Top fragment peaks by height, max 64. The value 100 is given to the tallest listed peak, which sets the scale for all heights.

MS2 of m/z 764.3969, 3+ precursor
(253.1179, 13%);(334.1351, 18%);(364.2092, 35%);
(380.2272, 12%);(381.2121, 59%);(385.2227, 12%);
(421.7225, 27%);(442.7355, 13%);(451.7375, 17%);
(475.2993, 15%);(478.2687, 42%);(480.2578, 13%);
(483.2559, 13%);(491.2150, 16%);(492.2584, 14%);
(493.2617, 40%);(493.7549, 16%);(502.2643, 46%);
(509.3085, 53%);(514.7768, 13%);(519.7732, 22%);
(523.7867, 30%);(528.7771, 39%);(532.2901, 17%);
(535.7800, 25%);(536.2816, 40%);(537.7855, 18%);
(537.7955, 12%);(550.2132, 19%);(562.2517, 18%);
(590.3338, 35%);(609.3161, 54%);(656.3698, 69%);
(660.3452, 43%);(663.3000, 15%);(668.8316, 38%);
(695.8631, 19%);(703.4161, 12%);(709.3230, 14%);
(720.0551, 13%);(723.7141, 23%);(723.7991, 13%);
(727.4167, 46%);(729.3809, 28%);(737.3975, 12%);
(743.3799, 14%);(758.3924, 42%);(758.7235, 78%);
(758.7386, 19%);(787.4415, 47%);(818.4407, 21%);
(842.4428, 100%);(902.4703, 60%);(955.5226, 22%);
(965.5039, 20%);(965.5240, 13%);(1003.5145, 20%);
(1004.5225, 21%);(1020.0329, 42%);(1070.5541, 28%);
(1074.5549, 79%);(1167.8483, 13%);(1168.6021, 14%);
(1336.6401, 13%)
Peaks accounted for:
253.12  y2
381.21  y3
509.31  y4
656.37  y5
727.42  y6
364.21  y6^2
842.44  y7
421.72  y7^2
955.52  y8
478.27  y8^2
1070.55  y9
535.78  y9^2
609.32  y10^2
787.44  b6
902.47  b7
451.74  b7^2
1003.51  b8
502.26  b8^2
1074.55  b9
537.79  b9^2
1336.64  b11
668.83  b11^2
1020.03  b17^2
385.22  b6-18^2
442.74  b7-18^2
493.26  b8-18^2
493.75  b8-17^2
528.78  b9-18^2
758.39  prec-18^3
758.72  prec-17^3
475.30  int AFKK
491.22  int FDLD
532.29  int RFLD
1004.52  b8 iso1
Rank 1: ELQRFLDTAFDLDAFKKFS - 0.99
Mods: none; Theoretical neutral mass: 2290.1634 Da; Precursor mass error: +2.4 ppm; Explained intensity: 69%; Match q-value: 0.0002; From protein: 2-oxoglutarate dehydrogenase complex component E1 (Ogdh, Q60597); Position in protein: 1005-1023; Residues whose order the peaks leave open: E1-L6, F18-S19

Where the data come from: organism=Mus musculus. Conditions of this sample: material: kidney; extract: endogenous peptide extract. The workflow contained no protease digestion step. These spectra were measured on timsTOF HT.